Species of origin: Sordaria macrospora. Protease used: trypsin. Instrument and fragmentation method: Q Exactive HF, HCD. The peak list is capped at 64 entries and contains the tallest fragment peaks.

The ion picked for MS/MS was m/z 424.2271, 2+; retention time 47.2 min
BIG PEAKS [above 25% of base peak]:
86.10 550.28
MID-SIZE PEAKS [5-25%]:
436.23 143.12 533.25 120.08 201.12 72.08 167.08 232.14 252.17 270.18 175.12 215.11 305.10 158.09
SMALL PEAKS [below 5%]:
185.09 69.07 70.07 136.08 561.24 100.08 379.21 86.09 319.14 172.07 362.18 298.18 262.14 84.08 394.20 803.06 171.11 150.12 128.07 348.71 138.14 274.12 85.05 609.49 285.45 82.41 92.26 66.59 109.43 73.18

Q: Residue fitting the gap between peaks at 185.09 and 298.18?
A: Difference 113.09, in line with leucine or isoleucine (L/I) (residue mass 113.08).

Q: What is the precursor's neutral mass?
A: The value is 846.440 Da, the product of (m/z − 1.00728) and 2.

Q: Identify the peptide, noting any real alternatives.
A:
1. (fo)-VGINGFGR (prob. 90%)

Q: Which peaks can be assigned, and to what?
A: [(72.08, "imm(V)"), (86.10, "imm(L/I)"), (100.08, "a(1)"), (120.08, "imm(F)"), (128.07, "b(1)"), (143.12, "int(GI-28)"), (158.09, "y(1)-17"), (167.08, "b(2)-18"), (171.11, "int(GI)"), (172.07, "int(NG)"), (175.12, "y(1)"), (185.09, "b(2)"), (215.11, "y(2)-17"), (232.14, "y(2)"), (270.18, "a(3)"), (298.18, "b(3)"), (319.14, "int(NGF)"), (362.18, "y(3)-17"), (379.21, "y(3)"), (394.20, "b(4)-18"), (436.23, "y(4)"), (533.25, "y(5)-17"), (550.28, "y(5)")]